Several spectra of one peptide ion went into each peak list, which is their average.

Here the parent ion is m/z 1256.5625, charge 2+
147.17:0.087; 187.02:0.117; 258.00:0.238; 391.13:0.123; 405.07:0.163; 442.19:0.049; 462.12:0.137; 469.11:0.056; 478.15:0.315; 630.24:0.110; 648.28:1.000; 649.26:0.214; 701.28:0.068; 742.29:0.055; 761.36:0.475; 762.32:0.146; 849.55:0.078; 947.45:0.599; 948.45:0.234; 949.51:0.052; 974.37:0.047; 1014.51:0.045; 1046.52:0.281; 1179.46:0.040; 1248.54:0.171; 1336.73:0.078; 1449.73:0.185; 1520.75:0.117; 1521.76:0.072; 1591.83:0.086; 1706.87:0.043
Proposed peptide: GEAM[+15.9949]QDASDAANSAMVSVIGLDSEK
Estimated confidence: 99%
Formula: C100H166N28O43S2; Matched intensity: 87%; Bonds covered: 14 of 24; Order not fixed by the main ion series: G1-E2, Q5-S8, N12-S13, A14-M15, S17-V18, G20-L21, D22-E24
Peak labels:
ion	m/z
y1+	147.17
b2+	187.02
b3+	258.00
b4+	405.07
y4+	478.15
y6-H2O+ or b6-H2O+	630.24
y6+	648.28
y6+ iso1	649.26
b7-H2O+	701.28
y7+	761.36
y7+ iso1	762.32
y9+	947.45
y9+ iso1	948.45
b10-H2O+	974.37
y10+	1046.52
y12+	1248.54
y14+	1449.73
y15+	1520.75
y15+ iso1	1521.76
y16+	1591.83
y17+	1706.87

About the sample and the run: Organism of origin: Zea mays. The experiment used HCD for fragmentation. Fragment masses are of low resolution, good to about 0.5 m/z.